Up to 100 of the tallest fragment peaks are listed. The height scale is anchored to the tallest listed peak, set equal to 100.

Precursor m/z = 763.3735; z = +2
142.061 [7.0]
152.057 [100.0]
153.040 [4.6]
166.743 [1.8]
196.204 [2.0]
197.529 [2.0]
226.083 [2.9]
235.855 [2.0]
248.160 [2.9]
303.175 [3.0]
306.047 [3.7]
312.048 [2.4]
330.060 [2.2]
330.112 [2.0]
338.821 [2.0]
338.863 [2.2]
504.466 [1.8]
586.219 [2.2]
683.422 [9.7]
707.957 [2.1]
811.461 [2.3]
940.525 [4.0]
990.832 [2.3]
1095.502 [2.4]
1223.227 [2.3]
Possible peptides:
1. [Gln->pyro-Glu]-QAM[Oxidation]QQEQPLQVAR - 90%
Error: -2.0 ppm | Share of listed intensity explained: 10% | Bond coverage: 3 of 12 | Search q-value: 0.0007 | Protein match: 26S proteasome regulatory subunit 7 (rpt-1, Q18787) | Location: 87-99 | Order taken from the database: Q1-M3, E6-Q7, P8-R13
Annotation: 330.112 is b3, 586.219 is b5, 683.422 is y6, 940.525 is y8

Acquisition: The sample under study is from Caenorhabditis elegans. Recorded for this sample: material: whole worm lysate, RNA bait pulldown; time: gravid adult; medium: NGM plates with E. coli HB101. Digested with trypsin. Data were collected on Q Exactive. Fragments with a clear isotope pattern were recalculated as singly charged ions.